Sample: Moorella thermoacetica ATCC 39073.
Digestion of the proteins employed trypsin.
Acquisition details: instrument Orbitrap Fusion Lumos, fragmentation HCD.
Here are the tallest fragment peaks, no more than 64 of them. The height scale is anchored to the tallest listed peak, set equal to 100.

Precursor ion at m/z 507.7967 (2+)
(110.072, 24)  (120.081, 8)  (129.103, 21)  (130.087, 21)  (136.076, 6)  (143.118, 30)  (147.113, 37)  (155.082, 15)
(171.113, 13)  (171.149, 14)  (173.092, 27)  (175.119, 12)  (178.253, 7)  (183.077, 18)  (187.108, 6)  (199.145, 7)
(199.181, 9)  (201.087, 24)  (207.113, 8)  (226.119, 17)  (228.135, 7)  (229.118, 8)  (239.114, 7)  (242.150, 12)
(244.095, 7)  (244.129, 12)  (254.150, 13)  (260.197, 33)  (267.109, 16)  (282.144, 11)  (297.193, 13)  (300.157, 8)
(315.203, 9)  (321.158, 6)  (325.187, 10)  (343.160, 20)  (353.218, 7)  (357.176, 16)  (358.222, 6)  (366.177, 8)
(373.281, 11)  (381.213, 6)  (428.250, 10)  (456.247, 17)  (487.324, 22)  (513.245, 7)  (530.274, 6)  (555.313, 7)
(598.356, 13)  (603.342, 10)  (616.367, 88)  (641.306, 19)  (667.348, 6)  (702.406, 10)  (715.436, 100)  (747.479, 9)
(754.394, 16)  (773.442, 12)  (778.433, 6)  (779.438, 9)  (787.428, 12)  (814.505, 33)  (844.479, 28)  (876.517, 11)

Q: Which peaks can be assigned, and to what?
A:
129.10	y(1)-H2O
130.09	y(1)-NH3
143.12	int. AV-CO
147.11	y(1)
171.11	int. AV
171.15	int. VV-CO
173.09	a(2)
183.08	b(2)-H2O
199.15	int. VV
201.09	b(2)
228.14	int. NI
229.12	int. VE
244.10	int. EN
260.20	y(2)
282.14	b(3)-H2O
300.16	b(3)
343.16	int. VEN
357.18	int. ENI
358.22	y(6)^2
373.28	y(3)
381.21	b(4)-H2O
456.25	int. VENI
487.32	y(4)
598.36	y(5)-H2O
616.37	y(5)
715.44	y(6)
814.51	y(7)

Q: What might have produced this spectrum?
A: EAVVENIIK
Est. probability: 0.99
Probable co-eluting peptide: HEVFQLLK (2+), giving b(2) 267.11, b(3) 366.18, b(4) 513.25, b(5) 641.31, y(6) 747.48, b(6) 754.39, y(7) 876.52